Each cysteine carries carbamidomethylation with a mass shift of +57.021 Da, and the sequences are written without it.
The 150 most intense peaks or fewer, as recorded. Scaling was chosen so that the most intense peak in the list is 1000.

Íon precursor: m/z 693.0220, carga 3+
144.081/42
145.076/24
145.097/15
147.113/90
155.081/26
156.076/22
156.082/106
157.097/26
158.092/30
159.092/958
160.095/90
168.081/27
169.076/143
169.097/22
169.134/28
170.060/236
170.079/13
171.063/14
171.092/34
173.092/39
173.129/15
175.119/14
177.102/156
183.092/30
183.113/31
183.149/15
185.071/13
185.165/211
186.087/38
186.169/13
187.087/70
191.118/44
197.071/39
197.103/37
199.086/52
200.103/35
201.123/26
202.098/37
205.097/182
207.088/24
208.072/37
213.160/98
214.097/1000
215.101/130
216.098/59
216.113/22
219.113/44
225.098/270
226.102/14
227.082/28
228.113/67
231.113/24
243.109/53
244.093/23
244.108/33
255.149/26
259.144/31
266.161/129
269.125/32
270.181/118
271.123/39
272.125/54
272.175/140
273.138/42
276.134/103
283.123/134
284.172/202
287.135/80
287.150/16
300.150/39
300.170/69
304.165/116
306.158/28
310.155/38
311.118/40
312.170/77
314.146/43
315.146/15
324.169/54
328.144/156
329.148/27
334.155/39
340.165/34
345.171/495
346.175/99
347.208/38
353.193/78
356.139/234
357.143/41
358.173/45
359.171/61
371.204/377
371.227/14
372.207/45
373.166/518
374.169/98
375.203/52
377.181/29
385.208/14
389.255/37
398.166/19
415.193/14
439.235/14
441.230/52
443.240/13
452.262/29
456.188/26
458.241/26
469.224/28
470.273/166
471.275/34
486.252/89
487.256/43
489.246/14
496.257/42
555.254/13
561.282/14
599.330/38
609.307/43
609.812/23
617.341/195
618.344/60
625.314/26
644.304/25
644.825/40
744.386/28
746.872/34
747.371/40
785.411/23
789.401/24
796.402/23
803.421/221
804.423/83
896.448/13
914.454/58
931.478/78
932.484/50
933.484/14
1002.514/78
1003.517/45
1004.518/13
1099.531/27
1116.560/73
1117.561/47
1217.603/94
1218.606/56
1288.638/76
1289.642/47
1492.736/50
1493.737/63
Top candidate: WWIVGFATNAQWFVSHK
Probability: 99%
Formula: C103H137N25O22
Error: +3.4 ppm
Precursor neutral mass: 2076.044 Da
Order taken from the database: G5-F6
Assigned peaks:
159.092  imm W
373.166  b2
345.171  a2
371.204  y3
225.098  internal SH
803.421  y6
185.165  internal IV-CO
284.172  y2
617.341  y5
205.097  internal GF
470.273  y4
177.102  y3-H2O++
266.161  y2-H2O
270.181  internal IVG
304.165  internal VGF
276.134  internal GFA
346.175  a2 13C
213.160  internal IV
374.169  b2 13C
1217.603  y10
160.095  imm W 13C
147.113  y1
486.252  b3
804.423  y6 13C
287.135  internal ATN
1002.514  y8
353.193  y3-H2O
931.478  y7
1288.638  y11
1116.560  y9
300.170  y5-H2O++
1493.737  y13 13C
618.344  y5 13C
216.098  internal TN
914.454  y7-NH3
1218.606  y10 13C
324.169  internal VSH
375.203  internal VGFA
1492.736  y13
932.484  y7 13C
1117.561  y9 13C
1289.642  y11 13C
1003.517  y8 13C
372.207  y3 13C
358.173  internal ATNA
219.113  internal FA
191.118  internal FA-CO
487.256  b3 13C
314.146  internal NAQ
609.307  y10++
747.371  y13++ 13C
644.825  y11++
334.155  internal WF
173.092  internal AT
599.330  y5-H2O
186.087  internal NA
197.103  internal SH-CO
200.103  internal AQ
471.275  y4 13C
746.872  y13++
269.125  internal ATN-H2O
158.092  internal NA-CO
377.181  internal GFAT
452.262  y4-H2O
306.158  internal WF-CO
1099.531  y9-NH3
157.097  internal VG
155.081  internal AT-H2O
789.401  b6
207.088  internal SH-H2O
796.402  y14++
785.411  y6-H2O
609.812  y10++ 13C
287.150  internal QW-CO
315.146  internal QW
145.097  internal AT-CO
415.193  internal TNAQ
933.484  y7 13C2
561.282  internal QWFV
226.102  internal SH 13C
186.169  internal IV-CO 13C
1004.518  y8 13C2

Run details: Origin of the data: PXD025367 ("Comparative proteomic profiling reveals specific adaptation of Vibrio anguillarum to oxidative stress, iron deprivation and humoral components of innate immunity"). Experimental condition: organism: Vibrio anguillarum. Proteolytic enzyme: trypsin. Fragment spectra were generated by HCD and measured on Q Exactive.